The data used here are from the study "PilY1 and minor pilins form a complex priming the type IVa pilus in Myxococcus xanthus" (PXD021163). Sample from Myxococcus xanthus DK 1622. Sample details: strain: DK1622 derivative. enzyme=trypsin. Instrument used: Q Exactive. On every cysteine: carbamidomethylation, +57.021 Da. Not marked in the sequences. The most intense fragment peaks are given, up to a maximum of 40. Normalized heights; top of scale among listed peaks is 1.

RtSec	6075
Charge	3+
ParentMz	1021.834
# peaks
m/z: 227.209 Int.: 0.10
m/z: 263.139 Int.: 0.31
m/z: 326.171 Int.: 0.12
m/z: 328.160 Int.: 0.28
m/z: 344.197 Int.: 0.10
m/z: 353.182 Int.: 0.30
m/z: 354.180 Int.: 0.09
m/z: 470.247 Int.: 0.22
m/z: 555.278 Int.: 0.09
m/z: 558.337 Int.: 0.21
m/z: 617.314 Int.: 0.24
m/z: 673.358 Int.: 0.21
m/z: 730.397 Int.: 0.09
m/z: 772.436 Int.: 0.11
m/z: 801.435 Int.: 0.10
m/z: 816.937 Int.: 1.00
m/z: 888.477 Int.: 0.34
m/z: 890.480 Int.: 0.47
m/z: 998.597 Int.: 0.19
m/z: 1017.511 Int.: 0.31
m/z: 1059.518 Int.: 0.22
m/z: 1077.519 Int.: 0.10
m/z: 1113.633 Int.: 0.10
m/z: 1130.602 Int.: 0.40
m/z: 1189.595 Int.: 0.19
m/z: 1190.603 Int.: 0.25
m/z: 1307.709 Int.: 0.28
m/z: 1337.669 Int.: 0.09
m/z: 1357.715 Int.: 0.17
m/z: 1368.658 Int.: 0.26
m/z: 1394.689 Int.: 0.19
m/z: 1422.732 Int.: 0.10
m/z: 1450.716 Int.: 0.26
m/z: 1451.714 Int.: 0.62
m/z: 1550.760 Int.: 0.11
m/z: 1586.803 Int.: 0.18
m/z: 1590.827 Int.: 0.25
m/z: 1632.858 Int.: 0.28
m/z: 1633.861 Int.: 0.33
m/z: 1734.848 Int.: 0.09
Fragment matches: 470.247: y4, 617.314: y5 +F, 730.397: y6 +L, 801.435: y7 +A, 888.477: y8 +S, 1017.511: y9 +E, 1130.602: y10 +L, 1357.715: y12 +NL, 1586.803: y14 +ND, 1368.658: y24++, 328.160: b3 +AQQ, 344.197: int PFV, 354.180: int QQP
Interpretation: AQQPFVVQNCSAFNDNLLESALFGHTR - 90%
Molecular formula: C134H203N39O42S
Calculated mass: 3062.4669 Da
Share of listed intensity explained: 30%
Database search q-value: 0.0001
Protein: Sigma-54 dependent transcriptional regulator, Fis family (MXAN_3381, Q1D6Z5)
Protein's organism: Myxococcus xanthus
Neutral mass: 3062.480 Da
Order taken from the database: A1-Q3, P4-F13, N14-D15, N16-L17, G24-R27